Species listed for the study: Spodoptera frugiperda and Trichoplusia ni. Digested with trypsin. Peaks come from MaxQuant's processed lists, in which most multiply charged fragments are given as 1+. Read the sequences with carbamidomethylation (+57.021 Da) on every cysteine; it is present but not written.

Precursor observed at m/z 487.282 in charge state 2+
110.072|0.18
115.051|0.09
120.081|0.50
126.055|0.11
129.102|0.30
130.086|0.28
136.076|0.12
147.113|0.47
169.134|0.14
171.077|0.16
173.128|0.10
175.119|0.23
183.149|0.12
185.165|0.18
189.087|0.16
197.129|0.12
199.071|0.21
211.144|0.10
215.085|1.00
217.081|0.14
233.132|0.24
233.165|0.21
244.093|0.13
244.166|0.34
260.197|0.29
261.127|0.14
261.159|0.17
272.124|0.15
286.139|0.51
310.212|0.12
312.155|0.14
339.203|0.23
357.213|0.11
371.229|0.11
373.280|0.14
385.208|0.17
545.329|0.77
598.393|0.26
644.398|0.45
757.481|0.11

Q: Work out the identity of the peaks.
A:
y1 147.113
y2 260.197
y3 373.280
y5 545.329
y6 644.398
y7 757.481
b2 217.081
y1-18 129.102
y1-17 130.086
b2-18 199.071
b3-18 312.155
a2 189.087
int VGD 272.124
int GDL 286.139
int SLVG 357.213
int LVGD 385.208

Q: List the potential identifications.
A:
1) ESLVGDLIK: almost certain, 99%

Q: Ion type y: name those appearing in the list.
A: y1, y2, y3, y5, y6 and y7.

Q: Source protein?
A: Heat shock 70 kDa protein cognate 5 (LOC118278928, A0A5Q0TYX6, Spodoptera frugiperda), residues 359 to 367; the same sequence is also encoded elsewhere (other genes: 4).

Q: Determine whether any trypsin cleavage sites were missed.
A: Missed cleavages: none.